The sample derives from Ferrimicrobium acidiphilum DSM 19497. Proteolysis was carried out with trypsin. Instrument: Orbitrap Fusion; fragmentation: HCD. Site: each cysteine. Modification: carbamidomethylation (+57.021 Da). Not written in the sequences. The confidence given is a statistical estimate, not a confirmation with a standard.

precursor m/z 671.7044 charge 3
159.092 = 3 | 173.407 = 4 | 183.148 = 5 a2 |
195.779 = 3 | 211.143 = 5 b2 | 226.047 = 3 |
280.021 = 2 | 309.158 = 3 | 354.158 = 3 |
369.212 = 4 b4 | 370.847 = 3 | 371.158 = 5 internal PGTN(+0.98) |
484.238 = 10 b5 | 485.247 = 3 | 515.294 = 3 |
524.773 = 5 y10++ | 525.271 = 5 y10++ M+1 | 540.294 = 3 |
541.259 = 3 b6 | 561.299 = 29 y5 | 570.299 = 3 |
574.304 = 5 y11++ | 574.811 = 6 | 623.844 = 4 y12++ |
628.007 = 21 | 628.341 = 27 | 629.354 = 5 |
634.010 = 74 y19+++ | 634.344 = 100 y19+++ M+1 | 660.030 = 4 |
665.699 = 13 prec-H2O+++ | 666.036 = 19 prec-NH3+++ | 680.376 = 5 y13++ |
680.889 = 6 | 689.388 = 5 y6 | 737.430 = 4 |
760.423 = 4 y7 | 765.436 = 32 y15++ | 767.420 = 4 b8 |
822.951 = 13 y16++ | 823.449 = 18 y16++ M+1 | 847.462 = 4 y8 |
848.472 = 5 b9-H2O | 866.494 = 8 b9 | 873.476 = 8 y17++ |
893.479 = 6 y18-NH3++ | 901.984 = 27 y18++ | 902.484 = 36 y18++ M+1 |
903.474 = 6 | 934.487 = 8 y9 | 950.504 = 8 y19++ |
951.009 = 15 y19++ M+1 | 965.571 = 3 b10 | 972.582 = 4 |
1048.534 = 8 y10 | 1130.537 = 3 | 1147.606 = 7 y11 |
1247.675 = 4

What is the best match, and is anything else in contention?
LPGTN(+0.98)GLLVVNSSAKPSTTR
Probability: 99%